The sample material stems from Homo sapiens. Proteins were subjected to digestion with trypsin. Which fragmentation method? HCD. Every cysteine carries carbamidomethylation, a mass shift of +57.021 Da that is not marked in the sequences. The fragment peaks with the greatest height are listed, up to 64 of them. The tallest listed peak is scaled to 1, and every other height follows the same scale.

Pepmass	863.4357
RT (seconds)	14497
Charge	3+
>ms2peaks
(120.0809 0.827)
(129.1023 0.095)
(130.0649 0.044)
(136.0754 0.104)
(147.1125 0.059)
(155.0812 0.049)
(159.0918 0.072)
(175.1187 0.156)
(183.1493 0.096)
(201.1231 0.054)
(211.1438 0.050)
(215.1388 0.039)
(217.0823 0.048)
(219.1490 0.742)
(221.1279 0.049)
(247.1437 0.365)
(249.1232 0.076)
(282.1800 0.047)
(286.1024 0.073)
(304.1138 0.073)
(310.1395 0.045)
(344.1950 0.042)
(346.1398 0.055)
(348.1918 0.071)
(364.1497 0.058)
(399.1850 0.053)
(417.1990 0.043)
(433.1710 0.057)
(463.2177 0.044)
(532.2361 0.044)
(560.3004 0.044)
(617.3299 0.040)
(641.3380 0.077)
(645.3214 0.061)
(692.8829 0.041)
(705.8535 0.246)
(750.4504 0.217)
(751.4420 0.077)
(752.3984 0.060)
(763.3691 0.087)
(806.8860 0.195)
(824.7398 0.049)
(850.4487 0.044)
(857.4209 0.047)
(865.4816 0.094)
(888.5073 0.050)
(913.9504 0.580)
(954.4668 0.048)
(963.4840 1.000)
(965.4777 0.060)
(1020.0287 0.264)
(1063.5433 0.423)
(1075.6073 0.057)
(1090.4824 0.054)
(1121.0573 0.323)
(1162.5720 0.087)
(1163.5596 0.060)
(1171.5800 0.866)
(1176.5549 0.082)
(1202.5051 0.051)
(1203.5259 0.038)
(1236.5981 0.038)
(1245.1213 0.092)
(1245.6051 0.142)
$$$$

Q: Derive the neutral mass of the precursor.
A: 2587.285 Da. Working: subtract the proton mass 1.00728 from the m/z, then multiply by 3.

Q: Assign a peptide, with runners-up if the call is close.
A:
1. VFTDSIVTLSDEMREDYLLSVR | near certain, 99%

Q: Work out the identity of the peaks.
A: 120.08 (immonium F) | 136.08 (immonium Y) | 175.12 (y1+) | 201.12 (int(SI)) | 215.14 (int(TL)) | 217.08 (int(TD)) | 219.15 (a2+) | 221.13 (int(FT-CO)) | 247.14 (b2+) | 249.12 (int(FT)) | 286.10 (int(TDS-H2O)) | 304.11 (int(TDS)) | 344.20 (y3-NH3+) | 346.14 (int(FTD-H2O)) | 348.19 (b3+) | 364.15 (int(FTD)) | 417.20 (int(TDSI)) | 463.22 (b4+) | 532.24 (b5-H2O+) | 641.34 (y10++) | 645.32 (b6-H2O+) | 705.85 (y11++) | 750.45 (y6+) | 763.37 (y12++) | 806.89 (y13++) | 865.48 (y7+) | 913.95 (y15++) | 963.48 (y16++) | 1020.03 (y17++) | 1063.54 (y18++) | 1121.06 (y19++) | 1162.57 (y20-H2O++) | 1171.58 (y20++) | 1236.60 (y21-NH3++) | 1245.12 (y21++)

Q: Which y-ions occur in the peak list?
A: y1, y6, y7, y10, y11, y12, y13, y15, y16, y17, y18, y19, y20 and y21.